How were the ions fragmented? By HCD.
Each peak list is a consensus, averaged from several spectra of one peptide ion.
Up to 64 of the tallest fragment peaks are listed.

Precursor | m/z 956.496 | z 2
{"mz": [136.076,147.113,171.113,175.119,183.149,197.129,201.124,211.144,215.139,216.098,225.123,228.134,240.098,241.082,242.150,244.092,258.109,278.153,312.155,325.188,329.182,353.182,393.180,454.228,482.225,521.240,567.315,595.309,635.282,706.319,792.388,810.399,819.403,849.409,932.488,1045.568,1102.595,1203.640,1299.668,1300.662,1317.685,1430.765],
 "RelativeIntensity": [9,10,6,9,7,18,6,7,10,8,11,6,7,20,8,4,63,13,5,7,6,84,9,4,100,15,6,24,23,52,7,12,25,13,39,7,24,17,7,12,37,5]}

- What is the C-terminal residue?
  Lysine (K)

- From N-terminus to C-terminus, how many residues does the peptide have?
  It has 18 residues.

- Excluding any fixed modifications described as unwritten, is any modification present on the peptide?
  Affirmative: cyclisation to pyroglutamate on Q1.

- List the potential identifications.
  Q[Gln->pyro-Glu]IQEINTGILIANGADMK - very high

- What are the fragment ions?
  482.23 = b4, 353.18 = b3, 258.11 = int(QE), 706.32 = y7, 932.49 = y9, 1317.69 = y13, 819.40 = y8, 1102.60 = y11, 595.31 = b5, 635.28 = y6, 197.13 = a2, 1203.64 = y12, 521.24 = y5, 278.15 = y2, 849.41 = b8-H2O, 810.40 = b7, 1300.66 = y13-NH3, 225.12 = b2, 147.11 = y1, 393.18 = y3, 216.10 = int(NT), 242.15 = int(IQ), 325.19 = a3, 792.39 = b7-H2O, 240.10 = int(QE-H2O), 1299.67 = y13-H2O, 1045.57 = y10, 567.32 = a5, 228.13 = int(IN), 171.11 = int(GI), 329.18 = int(INT), 1430.77 = y14, 454.23 = a4, 244.09 = int(GAD)

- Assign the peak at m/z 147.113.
  The peak at m/z 147.113 belongs to y1, i.e. the last residue (K), charge 1+.